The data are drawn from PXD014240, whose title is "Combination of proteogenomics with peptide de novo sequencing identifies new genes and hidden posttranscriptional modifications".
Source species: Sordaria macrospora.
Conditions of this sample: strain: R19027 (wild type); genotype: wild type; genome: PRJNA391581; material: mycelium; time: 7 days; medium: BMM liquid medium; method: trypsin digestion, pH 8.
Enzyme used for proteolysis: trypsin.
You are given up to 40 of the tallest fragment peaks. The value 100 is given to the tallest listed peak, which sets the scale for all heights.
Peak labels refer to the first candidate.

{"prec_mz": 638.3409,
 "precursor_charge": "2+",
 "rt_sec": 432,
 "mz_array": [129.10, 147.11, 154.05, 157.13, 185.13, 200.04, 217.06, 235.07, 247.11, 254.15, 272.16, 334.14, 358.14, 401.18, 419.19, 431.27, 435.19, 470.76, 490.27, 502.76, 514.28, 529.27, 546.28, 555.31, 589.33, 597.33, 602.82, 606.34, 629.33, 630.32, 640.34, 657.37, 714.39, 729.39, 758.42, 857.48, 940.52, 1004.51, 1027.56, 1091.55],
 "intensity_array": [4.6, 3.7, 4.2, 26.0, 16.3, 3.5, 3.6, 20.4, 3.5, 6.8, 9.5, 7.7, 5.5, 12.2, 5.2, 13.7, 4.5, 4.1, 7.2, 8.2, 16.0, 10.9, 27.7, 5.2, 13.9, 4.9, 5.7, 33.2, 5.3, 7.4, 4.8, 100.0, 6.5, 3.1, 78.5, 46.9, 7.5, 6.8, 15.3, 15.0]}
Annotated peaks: 147.11 = y1, 431.27 = y3, 657.37 = y5, 758.42 = y6, 857.48 = y7, 1004.51 = y8, 502.76 = y8++, 1091.55 = y9, 546.28 = y9++, 602.82 = y10++, 185.13 = b2, 272.16 = b3, 419.19 = b4, 129.10 = y1-H2O, 640.34 = y5-NH3, 940.52 = y8-CH4SO, 470.76 = y8-CH4SO++, 1027.56 = y9-CH4SO, 514.28 = y9-CH4SO++, 254.15 = b3-H2O, 401.18 = b4-H2O, 555.31 = b6-CH4SO, 157.13 = a2, 606.34 = prec-CH4SO++, 629.33 = prec-H2O++, 217.06 = internal-SM(+15.99)-H2O, 235.07 = internal-SM(+15.99), 247.11 = internal-M(+15.99)V, 334.14 = internal-SM(+15.99)V, 435.19 = internal-SM(+15.99)VT
Candidate: ALSM(+15.99)VTPEQRK
Probability: 0.99
PTMs: oxidation on M4 | Molecular formula: C53H94N16O18S | Calculated monoisotopic mass: 1274.6653 Da | Matched intensity: 89% | Protein match: Farnesyl diphosphate synthase (SMACR_03244, A0A8S9A2J7) | Species: Sordaria macrospora | Measured neutral mass: 1274.667 Da | Order not fixed by the main ion series: P7-E8, Q9-R10